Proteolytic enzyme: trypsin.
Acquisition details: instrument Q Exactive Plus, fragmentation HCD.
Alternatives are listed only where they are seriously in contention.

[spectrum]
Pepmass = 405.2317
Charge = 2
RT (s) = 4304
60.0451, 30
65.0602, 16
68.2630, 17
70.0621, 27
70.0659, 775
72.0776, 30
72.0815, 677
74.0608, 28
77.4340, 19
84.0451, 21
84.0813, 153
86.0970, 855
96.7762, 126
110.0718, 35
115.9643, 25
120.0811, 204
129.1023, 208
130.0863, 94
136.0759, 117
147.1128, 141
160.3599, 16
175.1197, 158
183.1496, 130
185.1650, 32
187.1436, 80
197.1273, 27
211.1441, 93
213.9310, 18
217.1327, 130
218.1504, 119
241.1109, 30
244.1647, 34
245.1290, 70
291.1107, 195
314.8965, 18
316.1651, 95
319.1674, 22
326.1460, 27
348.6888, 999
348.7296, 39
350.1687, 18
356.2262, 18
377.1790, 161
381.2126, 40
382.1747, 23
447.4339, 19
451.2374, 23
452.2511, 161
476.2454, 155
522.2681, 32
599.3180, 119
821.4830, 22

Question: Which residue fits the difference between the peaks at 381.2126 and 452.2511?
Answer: The gap amounts to 71.0385; the matching residue is alanine (A) at residue mass 71.0371.

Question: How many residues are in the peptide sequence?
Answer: The peptide is 7 residues long.

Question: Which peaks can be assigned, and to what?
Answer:
147.1128: y1 +K
218.1504: y2 +A
381.2126: y3 +Y
452.2511: y4 +A
599.3180: y5 +F
348.6888: y6(2+) +P
211.1441: b2 +LP
129.1023: y1-H2O
130.0863: y1-NH3
183.1496: a2
217.1327: internal-PF-CO
245.1290: internal-PF
316.1651: internal-PFA
382.1747: internal-FAY
70.0659: immonium P
84.0813: immonium K-NH3
86.0970: immonium L/I
120.0811: immonium F
136.0759: immonium Y

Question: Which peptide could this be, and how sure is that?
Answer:
1. LPFAYAK, near certain, 99%

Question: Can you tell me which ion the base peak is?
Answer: Assignment for m/z 348.6888: y6(2+), i.e. the last 6 residues (PFAYAK), charge 2+.

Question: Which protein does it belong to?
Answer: Formate acetyltransferase 1 (pflB, P09373, Escherichia coli), residues 655 to 661.

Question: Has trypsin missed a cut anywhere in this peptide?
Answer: None present.

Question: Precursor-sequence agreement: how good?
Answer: Using the theoretical m/z of 405.2314, one obtains an error of +0.6 ppm.